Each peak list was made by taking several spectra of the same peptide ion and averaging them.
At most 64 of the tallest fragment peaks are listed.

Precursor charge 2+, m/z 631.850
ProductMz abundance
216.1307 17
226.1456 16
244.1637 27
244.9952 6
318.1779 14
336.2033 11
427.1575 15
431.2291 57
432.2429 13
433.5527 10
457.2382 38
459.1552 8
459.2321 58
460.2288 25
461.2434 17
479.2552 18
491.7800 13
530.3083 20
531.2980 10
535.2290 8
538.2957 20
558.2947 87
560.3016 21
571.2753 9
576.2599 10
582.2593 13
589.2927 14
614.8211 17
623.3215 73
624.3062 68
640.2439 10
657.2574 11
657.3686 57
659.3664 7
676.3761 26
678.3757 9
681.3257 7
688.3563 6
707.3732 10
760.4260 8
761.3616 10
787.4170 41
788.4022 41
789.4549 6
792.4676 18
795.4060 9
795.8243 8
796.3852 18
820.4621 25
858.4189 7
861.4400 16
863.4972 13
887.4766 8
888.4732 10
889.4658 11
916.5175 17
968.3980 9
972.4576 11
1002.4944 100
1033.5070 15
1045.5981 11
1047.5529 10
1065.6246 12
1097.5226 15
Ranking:
* QPLHVVMVDPK (90%)
Modified residues: none
Molecular formula: C57H95N15O15S
Calculated monoisotopic mass: 1261.6853 Da
Cleavages seen: 4 of 10
Peaks accounted for:
- 244.1637: y2
- 336.2033: internal HVV
- 459.2321: b4-NH3
- 460.2288: b4-NH3 isotope
- 558.2947: b5-NH3
- 571.2753: y5-H2O
- 589.2927: y5
- 623.3215: precursor-NH3++
- 657.3686: b6-NH3
- 688.3563: y6
- 787.4170: y7
- 788.4022: b7-NH3
- 887.4766: b8-NH3
- 1002.4944: b9-NH3

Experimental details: Sample: Zea mays. The technique used to fragment the peptides was CID.